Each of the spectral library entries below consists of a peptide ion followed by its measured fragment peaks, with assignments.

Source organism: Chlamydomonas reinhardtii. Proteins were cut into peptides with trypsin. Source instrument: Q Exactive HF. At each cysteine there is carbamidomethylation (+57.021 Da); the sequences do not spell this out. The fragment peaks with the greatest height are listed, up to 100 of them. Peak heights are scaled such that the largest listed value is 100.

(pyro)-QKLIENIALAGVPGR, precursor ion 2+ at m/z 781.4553
120.081 1
129.102 5
136.076 6
165.091 1
175.119 6 y1
178.053 6
186.148 1
210.025 21
240.134 7 b2
243.135 2 int(IE)
277.059 2
304.796 6
312.167 3 y3-NH3
329.193 18 y3
334.135 3
335.207 11 y7^2
353.220 19 b3
420.172 4
439.231 7
443.039 6
466.302 8 b4
485.284 18 y5
490.631 6
494.020 5
556.321 22 y6
669.405 16 y7
700.808 11
709.388 9 b6
740.443 88 y8
783.454 97
853.530 21 y9
967.566 61 y10
1011.954 15
1096.597 100
Assignment confidence: confident

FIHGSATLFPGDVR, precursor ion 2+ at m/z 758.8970
110.072 3 immonium H
120.081 1 immonium F
129.102 1
134.993 1
136.076 1
159.065 1
167.056 2
171.113 2
175.119 3 y1
178.053 3
195.088 2
210.025 28
212.021 3
213.159 1
216.123 40
223.986 2
225.043 1
228.134 2
233.165 2 a2
239.094 3
241.997 6
242.140 2
243.994 2
257.163 1 y2-NH3
274.187 14 y2
284.197 7
298.202 4
299.062 12
341.219 2
344.976 1
355.069 3
357.177 2
359.028 10
380.207 1 b3-H2O
383.264 2
398.219 6 b3
415.037 5
429.089 1
454.195 1
526.282 2
543.288 5 y5
582.367 3
625.407 6
628.825 9 y12^2
690.351 4 y6
705.781 16
714.357 6 b7
721.808 60
723.791 80
739.817 100
741.801 62
750.335 12
817.454 6
1062.552 20 y10
1119.582 71 y11
1255.573 25
Assignment confidence: confident

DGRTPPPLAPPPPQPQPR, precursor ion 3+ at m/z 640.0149
126.055 2
129.102 2
136.076 1
147.114 1
175.120 2 y1
178.053 4
179.038 1
195.113 2 int(PP)
201.124 2
210.026 14
211.009 1
264.133 2 b5^2
304.777 3
312.659 14 b6^2
329.155 1 b3
339.172 2
347.196 1
361.187 12 b7^2
410.227 33 y7^2
415.735 11
422.275 2
427.954 1
430.204 4 b4
458.754 30 y8^2
497.284 11 y4
507.280 30 y9^2
517.338 2
563.301 2
567.259 2
602.871 8
604.841 11
611.310 3
619.974 4
620.990 6
622.846 9
678.298 3
722.396 36 y6
733.405 14
762.463 3
802.416 4 y7-NH3
806.451 6 a8
819.447 86 y7
830.463 11
834.452 24 b8
877.490 78 a9
882.371 4
905.485 100 b9
916.501 77 y8
1013.551 54 y9
Assignment confidence: confident